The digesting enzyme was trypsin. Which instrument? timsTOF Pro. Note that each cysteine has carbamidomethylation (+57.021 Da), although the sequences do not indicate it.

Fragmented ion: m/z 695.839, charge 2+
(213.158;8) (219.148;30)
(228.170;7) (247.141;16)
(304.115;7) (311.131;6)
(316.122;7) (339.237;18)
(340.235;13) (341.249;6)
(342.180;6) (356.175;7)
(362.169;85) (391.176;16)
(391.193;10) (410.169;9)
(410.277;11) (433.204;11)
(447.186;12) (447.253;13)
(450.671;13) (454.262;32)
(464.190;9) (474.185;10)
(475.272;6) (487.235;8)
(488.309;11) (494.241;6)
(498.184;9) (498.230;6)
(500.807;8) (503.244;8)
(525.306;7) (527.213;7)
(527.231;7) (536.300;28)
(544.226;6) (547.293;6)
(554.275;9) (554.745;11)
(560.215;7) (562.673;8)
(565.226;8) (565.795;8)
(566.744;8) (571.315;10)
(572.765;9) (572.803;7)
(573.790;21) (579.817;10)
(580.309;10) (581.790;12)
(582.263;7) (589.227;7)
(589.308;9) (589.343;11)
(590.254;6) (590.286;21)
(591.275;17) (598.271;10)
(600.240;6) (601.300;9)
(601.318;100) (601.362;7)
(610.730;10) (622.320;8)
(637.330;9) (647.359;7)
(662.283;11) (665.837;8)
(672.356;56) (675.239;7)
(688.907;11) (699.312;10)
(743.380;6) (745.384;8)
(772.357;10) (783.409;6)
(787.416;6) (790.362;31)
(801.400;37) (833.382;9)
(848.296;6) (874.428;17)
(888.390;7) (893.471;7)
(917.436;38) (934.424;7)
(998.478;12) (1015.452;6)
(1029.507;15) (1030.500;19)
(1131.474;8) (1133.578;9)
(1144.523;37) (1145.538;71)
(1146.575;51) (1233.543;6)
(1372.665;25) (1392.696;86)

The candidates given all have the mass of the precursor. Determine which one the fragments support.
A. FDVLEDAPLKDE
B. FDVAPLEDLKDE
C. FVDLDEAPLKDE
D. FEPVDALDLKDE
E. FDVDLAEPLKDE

Answer C: FVDLDEAPLKDE. b and y ions with a match: 7 for A, 5 for B, 12 for C, 2 for D and 8 for E.

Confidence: 99%
Fragment assignments: [(219.148, "a2"), (247.141, "b2"), (339.237, "internal PLK"), (362.169, "b3"), (391.176, "y3"), (410.277, "internal APLK"), (454.262, "internal PLKD"), (487.235, "y4-17"), (572.765, "y10^2"), (590.286, "b5"), (601.318, "y5"), (622.320, "b11^2"), (672.356, "y6"), (772.357, "b7-18"), (790.362, "b7"), (801.400, "y7"), (1029.507, "y9"), (1144.523, "y10")]